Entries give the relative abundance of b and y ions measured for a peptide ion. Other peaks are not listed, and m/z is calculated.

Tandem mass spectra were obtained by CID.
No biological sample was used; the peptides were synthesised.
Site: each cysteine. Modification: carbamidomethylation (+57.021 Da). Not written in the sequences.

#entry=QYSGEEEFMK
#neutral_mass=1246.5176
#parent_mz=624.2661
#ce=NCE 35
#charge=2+
#m/z | height | annotation
278.153 | 0.16 | y2
292.129 | 0.14 | b2
342.157 | 0.19 | y5(2+)
379.161 | 0.03 | b3
425.222 | 0.35 | y3
435.189 | 0.02 | y7(2+)
436.183 | 0.02 | b4
478.705 | 0.93 | y8(2+)
554.264 | 0.42 | y4
560.237 | 0.11 | y9(2+)
565.225 | 0.06 | b5
683.307 | 1.00 | y5
694.268 | 0.01 | b6
812.349 | 0.24 | y6
823.310 | 0.02 | b7
869.371 | 0.51 | y7
956.403 | 0.76 | y8
970.379 | 0.03 | b8
1101.419 | 0.12 | b9
1119.466 | 0.06 | y9

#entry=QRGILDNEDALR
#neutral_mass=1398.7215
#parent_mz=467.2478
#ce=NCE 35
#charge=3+
#m/z | height | annotation
143.087 | 0.01 | b2(2+)
175.119 | 0.05 | y1
180.124 | 0.01 | y3(2+)
228.140 | 0.02 | b4(2+)
237.637 | 0.01 | y4(2+)
284.682 | 0.09 | b5(2+)
288.203 | 0.08 | y2
302.158 | 0.01 | y5(2+)
342.188 | 0.08 | b3
342.195 | 0.08 | b6(2+)
359.180 | 0.28 | y6(2+)
359.240 | 0.28 | y3
399.217 | 0.11 | b7(2+)
416.693 | 0.10 | y7(2+)
455.272 | 1.00 | b4
463.738 | 0.01 | b8(2+)
474.267 | 0.42 | y4
521.252 | 0.09 | b9(2+)
529.777 | 0.01 | y9(2+)
556.770 | 0.02 | b10(2+)
558.288 | 0.02 | y10(2+)
568.357 | 0.11 | b5
603.310 | 0.10 | y5
613.312 | 0.02 | b11(2+)
636.339 | 0.08 | y11(2+)
683.383 | 0.08 | b6
717.353 | 0.06 | y6
797.426 | 0.03 | b7
832.380 | 0.03 | y7
926.469 | 0.01 | b8

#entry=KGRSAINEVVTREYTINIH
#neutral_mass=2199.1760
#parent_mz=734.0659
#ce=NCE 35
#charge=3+
#m/z | height | annotation
215.132 | 0.01 | b4(2+)
248.648 | 0.01 | y4(2+)
269.161 | 0.02 | y2
299.171 | 0.01 | y5(2+)
307.193 | 0.01 | b6(2+)
342.225 | 0.01 | b3
364.214 | 0.01 | b7(2+)
383.204 | 0.02 | y3
428.735 | 0.01 | b8(2+)
429.257 | 0.01 | b4
445.224 | 0.01 | y7(2+)
478.270 | 0.02 | b9(2+)
496.288 | 0.01 | y4
500.294 | 0.01 | b5
523.275 | 0.01 | y8(2+)
527.804 | 0.02 | b10(2+)
578.328 | 0.01 | b11(2+)
597.336 | 0.02 | y5
613.378 | 0.01 | b6
656.378 | 0.04 | b12(2+)
672.867 | 0.04 | y11(2+)
720.900 | 0.03 | b13(2+)
727.421 | 0.01 | b7
737.388 | 0.01 | y12(2+)
760.399 | 0.01 | y6
794.410 | 0.01 | y13(2+)
802.431 | 0.04 | b14(2+)
850.952 | 0.01 | y14(2+)
852.955 | 0.03 | b15(2+)
856.464 | 0.04 | b8
886.471 | 0.01 | y15(2+)
889.441 | 0.01 | y7
909.497 | 0.22 | b16(2+)
929.987 | 0.02 | y16(2+)
955.532 | 0.01 | b9
966.518 | 0.73 | b17(2+)
1008.037 | 0.01 | y17(2+)
1023.061 | 1.00 | b18(2+)
1045.542 | 0.01 | y8
1054.600 | 0.01 | b10
1146.590 | 0.01 | y9
1155.648 | 0.01 | b11
1245.659 | 0.01 | y10
1311.749 | 0.01 | b12
1344.727 | 0.01 | y11
1440.792 | 0.01 | b13
1587.812 | 0.01 | y13
1704.903 | 0.01 | b15

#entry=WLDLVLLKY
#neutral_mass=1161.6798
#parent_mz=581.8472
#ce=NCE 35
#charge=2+
#m/z | height | annotation
182.081 | 0.21 | y1
300.171 | 0.24 | b2
310.176 | 0.35 | y2
318.210 | 0.01 | y5(2+)
415.198 | 0.15 | b3
423.260 | 0.17 | y3
432.265 | 0.01 | y7(2+)
488.808 | 0.01 | y8(2+)
491.310 | 0.29 | b8(2+)
528.282 | 0.11 | b4
536.344 | 0.35 | y4
627.350 | 0.36 | b5
635.413 | 0.21 | y5
740.434 | 0.33 | b6
748.497 | 0.17 | y6
853.518 | 0.95 | b7
863.524 | 1.00 | y7
976.608 | 0.10 | y8
981.613 | 0.54 | b8

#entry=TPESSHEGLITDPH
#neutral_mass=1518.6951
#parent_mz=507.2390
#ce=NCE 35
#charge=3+
#m/z | height | annotation
156.077 | 0.03 | y1
199.108 | 0.01 | b2
235.106 | 0.22 | y4(2+)
253.130 | 0.34 | y2
291.648 | 0.01 | y5(2+)
320.140 | 0.01 | b6(2+)
328.150 | 0.01 | b3
348.190 | 0.01 | y6(2+)
368.156 | 0.01 | y3
376.701 | 0.01 | y7(2+)
384.662 | 0.02 | b7(2+)
413.172 | 0.02 | b8(2+)
415.182 | 0.01 | b4
441.222 | 0.02 | y8(2+)
469.204 | 0.10 | y4
469.714 | 0.10 | b9(2+)
502.214 | 0.01 | b5
526.256 | 0.08 | b10(2+)
553.267 | 0.01 | y10(2+)
576.780 | 0.03 | b11(2+)
582.288 | 0.04 | y5
596.783 | 0.02 | y11(2+)
634.294 | 1.00 | b12(2+)
639.273 | 0.02 | b6
661.305 | 0.03 | y12(2+)
682.820 | 0.03 | b13(2+)
695.372 | 0.01 | y6
709.831 | 0.01 | y13(2+)
752.394 | 0.01 | y7
768.316 | 0.01 | b7
825.337 | 0.01 | b8
881.436 | 0.01 | y8
938.421 | 0.04 | b9
1051.505 | 0.01 | b10
1105.527 | 0.01 | y10
1152.553 | 0.01 | b11
1267.580 | 0.01 | b12

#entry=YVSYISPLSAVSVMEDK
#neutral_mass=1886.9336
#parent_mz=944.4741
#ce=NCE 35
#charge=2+
#m/z | height | annotation
350.171 | 0.02 | b3
391.182 | 0.03 | y3
483.234 | 0.01 | y9(2+)
513.234 | 0.03 | b4
522.223 | 0.12 | y4
539.776 | 0.01 | y10(2+)
588.302 | 0.01 | y11(2+)
621.291 | 0.04 | y5
626.318 | 0.13 | b5
631.818 | 0.01 | y12(2+)
688.361 | 0.02 | y13(2+)
708.323 | 0.18 | y6
713.350 | 0.08 | b6
769.892 | 0.01 | y14(2+)
807.392 | 0.07 | y7
810.403 | 0.01 | b7
813.408 | 0.14 | y15(2+)
862.942 | 0.01 | y16(2+)
878.429 | 0.09 | y8
923.487 | 0.05 | b8
965.461 | 0.09 | y9
1010.519 | 0.03 | b9
1078.545 | 0.02 | y10
1081.556 | 0.03 | b10
1175.598 | 0.60 | y11
1180.625 | 0.06 | b11
1262.630 | 1.00 | y12
1267.657 | 0.02 | b12
1366.725 | 0.05 | b13
1375.714 | 0.18 | y13
1497.766 | 0.02 | b14
1538.777 | 0.03 | y14
1625.809 | 0.07 | y15
1626.808 | 0.06 | b15
1724.878 | 0.01 | y16
1741.835 | 0.01 | b16

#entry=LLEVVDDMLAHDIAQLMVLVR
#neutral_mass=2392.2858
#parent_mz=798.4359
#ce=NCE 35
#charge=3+
#m/z | height | annotation
227.175 | 0.02 | b2
274.187 | 0.18 | y2
309.194 | 0.02 | y5(2+)
356.218 | 0.11 | b3
387.271 | 0.22 | y3
429.765 | 0.06 | y7(2+)
455.286 | 0.10 | b4
465.284 | 0.05 | y8(2+)
486.340 | 0.47 | y4
554.355 | 0.14 | b5
579.339 | 0.04 | y10(2+)
617.380 | 0.64 | y5
618.818 | 0.22 | b11(2+)
647.869 | 0.09 | y11(2+)
669.382 | 0.14 | b6
676.332 | 0.29 | b12(2+)
683.387 | 0.21 | y12(2+)
730.464 | 0.28 | y6
732.874 | 0.27 | b13(2+)
739.929 | 0.14 | y13(2+)
768.392 | 0.28 | b14(2+)
784.409 | 0.18 | b7
805.449 | 0.02 | y14(2+)
858.523 | 0.26 | y7
862.963 | 0.13 | y15(2+)
888.964 | 0.92 | b16(2+)
920.476 | 0.31 | y16(2+)
929.560 | 0.36 | y8
970.011 | 0.47 | y17(2+)
1004.018 | 0.42 | b18(2+)
1028.533 | 0.06 | b9
1042.644 | 0.10 | y9
1060.560 | 0.82 | b19(2+)
1084.066 | 1.00 | y19(2+)
1099.570 | 0.08 | b10
1110.094 | 0.20 | b20(2+)
1157.671 | 0.02 | y10
1236.629 | 0.03 | b11
1294.730 | 0.02 | y11
1351.656 | 0.06 | b12
1365.767 | 0.01 | y12
1464.740 | 0.03 | b13
1478.851 | 0.01 | y13
1535.777 | 0.03 | b14
1609.892 | 0.01 | y14

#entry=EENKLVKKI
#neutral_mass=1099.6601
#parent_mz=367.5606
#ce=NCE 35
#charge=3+
#m/z | height | annotation
132.102 | 0.01 | y1
194.650 | 0.01 | y3(2+)
244.184 | 0.01 | y4(2+)
251.119 | 0.01 | b4(2+)
259.092 | 0.01 | b2
260.197 | 0.01 | y2
300.726 | 0.02 | y5(2+)
307.661 | 0.01 | b5(2+)
364.773 | 0.01 | y6(2+)
373.135 | 0.01 | b3
388.292 | 0.04 | y3
421.795 | 0.06 | y7(2+)
485.290 | 1.00 | b8(2+)
487.360 | 0.03 | y4
501.230 | 0.01 | b4
600.444 | 0.01 | y5
614.314 | 0.01 | b5
713.383 | 0.01 | b6
841.478 | 0.01 | b7
842.582 | 0.01 | y7

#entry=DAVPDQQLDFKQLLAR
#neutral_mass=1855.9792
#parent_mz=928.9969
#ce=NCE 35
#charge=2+
#m/z | height | annotation
286.140 | 0.01 | b3
359.240 | 0.01 | y3
472.324 | 0.01 | y4
498.219 | 0.01 | b5
552.332 | 0.01 | y9(2+)
600.383 | 0.03 | y5
616.362 | 0.01 | y10(2+)
626.278 | 0.01 | b6
629.309 | 0.01 | b11(2+)
680.391 | 0.08 | y11(2+)
693.338 | 0.01 | b12(2+)
728.478 | 0.02 | y6
737.904 | 0.01 | y12(2+)
754.337 | 0.01 | b7
786.431 | 1.00 | y13(2+)
806.422 | 0.01 | b14(2+)
835.965 | 0.07 | y14(2+)
841.941 | 0.01 | b15(2+)
867.421 | 0.01 | b8
871.483 | 0.14 | y15(2+)
875.546 | 0.10 | y7
982.448 | 0.01 | b9
990.573 | 0.05 | y8
1103.657 | 0.04 | y9
1129.516 | 0.01 | b10
1231.716 | 0.03 | y10
1257.611 | 0.01 | b11
1359.774 | 0.01 | y11
1385.670 | 0.01 | b12
1474.801 | 0.01 | y12
1498.754 | 0.01 | b13
1571.854 | 0.05 | y13
1611.838 | 0.01 | b14
1670.922 | 0.01 | y14
1682.875 | 0.01 | b15